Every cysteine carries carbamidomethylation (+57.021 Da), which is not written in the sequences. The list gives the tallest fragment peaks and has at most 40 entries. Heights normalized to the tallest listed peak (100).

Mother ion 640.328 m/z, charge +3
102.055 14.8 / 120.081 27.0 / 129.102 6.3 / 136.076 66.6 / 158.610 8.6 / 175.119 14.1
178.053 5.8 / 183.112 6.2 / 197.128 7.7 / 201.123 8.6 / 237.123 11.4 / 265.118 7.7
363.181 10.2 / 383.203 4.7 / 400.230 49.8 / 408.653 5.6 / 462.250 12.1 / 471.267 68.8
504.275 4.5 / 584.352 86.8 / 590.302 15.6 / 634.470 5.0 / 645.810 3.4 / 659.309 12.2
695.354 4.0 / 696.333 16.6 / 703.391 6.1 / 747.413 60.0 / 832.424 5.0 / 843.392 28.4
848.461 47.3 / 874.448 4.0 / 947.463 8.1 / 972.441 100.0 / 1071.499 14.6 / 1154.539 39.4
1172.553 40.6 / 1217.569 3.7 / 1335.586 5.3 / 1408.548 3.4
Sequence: [-17.0265]-QLEREGFEVTYLAPQR
Confidence: firm
Modified residues: cyclisation to pyroglutamate on the N-terminus
Intensity explained: 86%
Backbone bonds with an ion: 9 of 15
Protein: Cysteine desulfurase IscS (iscS, P0A6B9)
Protein's organism: Escherichia coli
Residues whose order the peaks leave open: Q1-G6, P14-Q15
Matched peaks:
175.119 y1
400.230 y3
471.267 y4
584.352 y5
747.413 y6
848.461 y7
696.333 b6
843.392 b7
972.441 b8
1071.499 b9
1172.553 b10
383.203 y3-NH3
1154.539 b10-H2O
659.309 b11-H2O^2
197.128 a2
183.112 int. VT-H2O
201.123 int. VT
237.123 int. TY-CO
265.118 int. TY
102.055 imm(E)
120.081 imm(F)
136.076 imm(Y)

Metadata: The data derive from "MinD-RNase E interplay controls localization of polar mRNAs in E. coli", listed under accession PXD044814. Taxon: Escherichia coli. Sample conditions: strain: chi1488 (minicell-producing); material: minicells (cell poles); extract: anti-GFP pull-down of MS2-GFP-bound RNA, on-bead tryptic digest. The proteins were cleaved with trypsin. MS/MS acquired on Q Exactive Plus. The software merged each recognised isotope cluster into one peak at charge 1.